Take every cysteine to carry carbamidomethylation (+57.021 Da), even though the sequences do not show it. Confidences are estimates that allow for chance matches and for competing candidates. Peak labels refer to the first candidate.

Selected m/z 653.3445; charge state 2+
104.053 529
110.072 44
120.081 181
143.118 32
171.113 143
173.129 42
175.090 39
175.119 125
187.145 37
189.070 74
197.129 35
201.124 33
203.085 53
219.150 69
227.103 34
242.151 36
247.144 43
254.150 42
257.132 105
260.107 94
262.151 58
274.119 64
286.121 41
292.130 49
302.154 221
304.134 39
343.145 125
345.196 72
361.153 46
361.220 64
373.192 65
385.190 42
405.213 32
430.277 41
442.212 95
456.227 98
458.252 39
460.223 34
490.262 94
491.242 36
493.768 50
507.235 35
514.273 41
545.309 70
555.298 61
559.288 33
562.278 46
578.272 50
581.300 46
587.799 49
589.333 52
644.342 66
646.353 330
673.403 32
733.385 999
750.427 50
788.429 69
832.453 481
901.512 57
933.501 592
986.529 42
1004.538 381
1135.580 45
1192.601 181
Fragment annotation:
175.119: y1
262.151: y2
361.220: y3
490.262: y4
589.333: y5
646.353: y6
733.385: y7
832.453: y8
933.501: y9
1004.538: y10
1135.580: y11
1192.601: y12
171.113: b2
302.154: b3
373.192: b4
458.252: y9-H2O++
986.529: y10-H2O
493.768: y10-H2O++
559.288: y11-H2O++
587.799: y12-H2O++
456.227: b5-H2O
555.298: b6-H2O
143.118: a2
345.196: a4
644.342: precursor-H2O++
173.129: TV-CO internal
175.090: MA-CO internal
189.070: GM internal
201.124: TV internal
203.085: MA internal
260.107: GMA internal
286.121: MAT-H2O internal
304.134: MAT internal
361.153: GMAT internal
104.053: imm M
Candidate peptides:
1. IGMATVSGVEVSR, confident, 99%
Modified residues: none | Intensity explained: 77% | Bonds covered: 12 of 12 | From protein: Ribosome-binding factor A (rbfA, Q7MYY8) | Protein positions: 32-44 | Residues the ladder does not order: none

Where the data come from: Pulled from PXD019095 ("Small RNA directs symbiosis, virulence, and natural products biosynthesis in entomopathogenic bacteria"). Taxonomy: Photorhabdus laumondii. The digesting enzyme was trypsin. Measured on Q Exactive.